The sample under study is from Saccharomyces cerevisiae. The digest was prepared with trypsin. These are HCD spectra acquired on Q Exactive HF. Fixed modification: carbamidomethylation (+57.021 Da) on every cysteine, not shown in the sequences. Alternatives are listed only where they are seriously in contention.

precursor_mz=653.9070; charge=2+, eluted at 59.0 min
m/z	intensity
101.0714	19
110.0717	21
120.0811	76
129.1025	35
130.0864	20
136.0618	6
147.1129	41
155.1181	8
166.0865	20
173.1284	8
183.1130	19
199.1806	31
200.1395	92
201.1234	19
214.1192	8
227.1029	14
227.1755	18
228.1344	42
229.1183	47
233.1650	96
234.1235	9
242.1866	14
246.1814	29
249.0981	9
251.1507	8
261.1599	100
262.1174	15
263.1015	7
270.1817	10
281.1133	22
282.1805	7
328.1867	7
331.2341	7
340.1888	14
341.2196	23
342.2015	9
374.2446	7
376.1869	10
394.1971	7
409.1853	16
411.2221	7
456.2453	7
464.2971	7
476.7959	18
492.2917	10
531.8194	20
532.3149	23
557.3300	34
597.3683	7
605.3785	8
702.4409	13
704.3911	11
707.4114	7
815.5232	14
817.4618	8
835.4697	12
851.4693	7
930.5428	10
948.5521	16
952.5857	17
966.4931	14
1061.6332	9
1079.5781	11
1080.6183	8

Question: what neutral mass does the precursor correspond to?
Result 1305.799 Da; calc: (m/z − 1.00728) × 2.

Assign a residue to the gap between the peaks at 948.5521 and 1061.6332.
Gap: 113.0811 | Match: leucine or isoleucine (L/I) | Residue mass: 113.0841

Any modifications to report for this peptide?
No modifications to list.

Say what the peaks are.
147.1129 -> y1; 246.1814 -> y2; 702.4409 -> y6; 815.5232 -> y7; 952.5857 -> y8; 476.7959 -> y8++; 597.3683 -> y10++; 227.1755 -> b2; 492.2917 -> b4; 605.3785 -> b5; 835.4697 -> b7; 948.5521 -> b8; 1061.6332 -> b9; 129.1025 -> y1-H2O; 130.0864 -> y1-NH3; 531.8194 -> y9-H2O++; 532.3149 -> y9-NH3++; 817.4618 -> b7-H2O; 930.5428 -> b8-H2O; 199.1806 -> a2; 464.2971 -> a4; 101.0714 -> immonium Q; 110.0717 -> immonium H

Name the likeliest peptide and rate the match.
- LLQHIETLIVK [confident, 99%]

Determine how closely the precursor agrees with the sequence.
We calculate m/z 653.9083, so the error is -2.0 ppm.